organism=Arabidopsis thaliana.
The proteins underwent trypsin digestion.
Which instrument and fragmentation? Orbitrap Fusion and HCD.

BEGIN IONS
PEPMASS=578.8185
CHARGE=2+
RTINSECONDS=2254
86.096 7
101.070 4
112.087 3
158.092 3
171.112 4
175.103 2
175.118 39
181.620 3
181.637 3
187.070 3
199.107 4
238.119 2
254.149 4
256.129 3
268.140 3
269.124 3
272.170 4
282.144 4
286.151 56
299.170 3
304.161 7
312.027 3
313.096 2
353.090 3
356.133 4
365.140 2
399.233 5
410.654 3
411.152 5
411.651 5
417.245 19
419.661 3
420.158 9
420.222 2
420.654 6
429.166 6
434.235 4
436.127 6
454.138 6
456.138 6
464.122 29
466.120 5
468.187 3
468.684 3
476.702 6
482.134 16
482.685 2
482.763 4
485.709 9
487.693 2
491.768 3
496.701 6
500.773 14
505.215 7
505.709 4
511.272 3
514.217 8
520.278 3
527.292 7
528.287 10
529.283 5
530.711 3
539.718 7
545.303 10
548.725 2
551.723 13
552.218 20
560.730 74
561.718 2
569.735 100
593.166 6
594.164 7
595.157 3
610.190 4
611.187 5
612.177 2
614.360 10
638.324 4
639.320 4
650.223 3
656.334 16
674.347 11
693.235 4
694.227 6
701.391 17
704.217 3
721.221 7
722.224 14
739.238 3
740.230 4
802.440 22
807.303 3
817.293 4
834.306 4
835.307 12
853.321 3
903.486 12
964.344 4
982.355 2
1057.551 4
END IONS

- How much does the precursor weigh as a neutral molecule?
  Neutral mass: 1155.622 Da; formula: (m/z − 1.00728) × 2.

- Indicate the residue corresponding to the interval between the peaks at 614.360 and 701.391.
  The peaks are 87.031 apart, matching serine (S) with residue mass 87.032.

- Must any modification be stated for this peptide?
  No reportable modification.

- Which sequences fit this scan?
  VGPTTSGTALPR [secure]

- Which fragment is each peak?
  86.10 imm L/I | 112.09 imm R-NH3 | 158.09 y1-NH3+ | 175.12 y1+ | 254.15 b3+ | 272.17 y2+ | 299.17 y6-NH3++ | 491.77 y10-H2O++ | 500.77 y10++ | 520.28 y11-H2O++ | 529.28 y11++ | 614.36 y6+ | 701.39 y7+ | 802.44 y8+ | 903.49 y9+ | 1057.55 y11+